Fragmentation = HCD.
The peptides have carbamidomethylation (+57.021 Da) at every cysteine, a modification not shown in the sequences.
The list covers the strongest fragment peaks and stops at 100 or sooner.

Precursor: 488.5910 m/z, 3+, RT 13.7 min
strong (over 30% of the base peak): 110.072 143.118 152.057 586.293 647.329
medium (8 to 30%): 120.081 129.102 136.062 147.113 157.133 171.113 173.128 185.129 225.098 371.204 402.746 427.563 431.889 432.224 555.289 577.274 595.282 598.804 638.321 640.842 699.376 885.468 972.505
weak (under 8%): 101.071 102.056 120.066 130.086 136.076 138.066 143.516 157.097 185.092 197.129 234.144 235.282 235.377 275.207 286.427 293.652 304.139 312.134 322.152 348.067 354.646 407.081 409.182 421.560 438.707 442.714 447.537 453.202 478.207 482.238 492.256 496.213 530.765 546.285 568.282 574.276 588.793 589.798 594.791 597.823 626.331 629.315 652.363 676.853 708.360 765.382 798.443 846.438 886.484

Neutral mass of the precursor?
It is 1462.751 Da, since (m/z − 1.00728) × 3 gives that value.

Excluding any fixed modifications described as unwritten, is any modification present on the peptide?
No, nothing to report.

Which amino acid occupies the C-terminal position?
Lysine, i.e. K.

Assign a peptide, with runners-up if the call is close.
GLPSHSSVISQHSK
Assignment confidence: 99%
Other candidates: nothing close

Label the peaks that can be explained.
147.113 [y1] | 234.144 [y2] | 371.204 [y3] | 586.293 [y5] | 293.652 [y5++] | 699.376 [y6] | 798.443 [y7] | 885.468 [y8] | 972.505 [y9] | 555.289 [y10++] | 598.804 [y11++] | 647.329 [y12++] | 431.889 [y12+++] | 171.113 [b2] | 492.256 [b5] | 765.382 [b8] | 129.102 [y1-H2O] | 130.086 [y1-NH3] | 482.238 [y4-NH3] | 568.282 [y5-H2O] | 546.285 [y10-H2O++] | 589.798 [y11-H2O++] | 638.321 [y12-H2O++] | 143.118 [a2] | 157.097 [internal-PS-CO] | 185.092 [internal-PS] | 225.098 [internal-SH] | 304.139 [internal-PSH-H2O] | 322.152 [internal-PSH] | 409.182 [internal-PSHS] | 496.213 [internal-PSHSS] | 595.282 [internal-PSHSSV] | 101.071 [imm. Q] | 110.072 [imm. H] | 432.224 [y12+++ iso1]